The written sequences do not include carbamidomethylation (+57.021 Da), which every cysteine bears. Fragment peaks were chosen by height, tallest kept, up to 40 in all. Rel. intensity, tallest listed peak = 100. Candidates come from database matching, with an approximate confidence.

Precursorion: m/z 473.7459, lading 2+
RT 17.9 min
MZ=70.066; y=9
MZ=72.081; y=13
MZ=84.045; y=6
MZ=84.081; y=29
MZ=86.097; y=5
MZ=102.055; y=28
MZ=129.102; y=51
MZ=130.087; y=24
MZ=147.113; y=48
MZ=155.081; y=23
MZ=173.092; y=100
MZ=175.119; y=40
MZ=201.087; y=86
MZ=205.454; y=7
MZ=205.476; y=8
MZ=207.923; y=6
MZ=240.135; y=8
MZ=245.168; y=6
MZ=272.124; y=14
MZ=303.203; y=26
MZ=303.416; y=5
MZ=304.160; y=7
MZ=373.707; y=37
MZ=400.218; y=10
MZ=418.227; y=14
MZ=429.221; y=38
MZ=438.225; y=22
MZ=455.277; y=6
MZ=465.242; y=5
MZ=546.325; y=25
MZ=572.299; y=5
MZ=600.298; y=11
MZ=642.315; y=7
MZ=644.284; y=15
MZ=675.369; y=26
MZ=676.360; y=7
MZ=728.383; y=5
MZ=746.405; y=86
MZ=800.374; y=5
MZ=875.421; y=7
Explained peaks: 147.11 y1 +K; 303.20 y3 +GV; 418.23 y4 +D; 546.33 y5 +K; 675.37 y6 +E; 746.41 y7 +A; 373.71 y7++; 438.23 y8++ +E; 201.09 b2 +AE; 272.12 b3 +A; 644.28 b6 +EKD; 800.37 b8 +GV; 129.10 y1-H2O; 130.09 y1-NH3; 400.22 y4-H2O; 429.22 y8-H2O++; 173.09 a2; 72.08 immonium V; 84.05 immonium E-H2O; 84.08 immonium K-NH3; 102.06 immonium E
Plausible peptides:
  AEAEKDGVK (0.99)
Elemental formula: C39H67N11O16 | Calculated mass: 945.4767 Da | Precursor error: +0.6 ppm | Bond coverage: 7 of 8 | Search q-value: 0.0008 | Protein match: Ubiquitin-conjugating enzyme E2 R2 (UBE2R2, Q712K3) | Position in protein: 174-182

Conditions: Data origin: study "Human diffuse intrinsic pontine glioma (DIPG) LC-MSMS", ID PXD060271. Biological source: Homo sapiens. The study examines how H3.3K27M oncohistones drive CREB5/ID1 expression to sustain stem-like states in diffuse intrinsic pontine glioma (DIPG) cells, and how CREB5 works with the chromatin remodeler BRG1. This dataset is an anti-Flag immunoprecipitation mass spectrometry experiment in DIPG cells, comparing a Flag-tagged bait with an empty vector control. The proteins underwent trypsin digestion. Instrument: Q Exactive HF, HCD.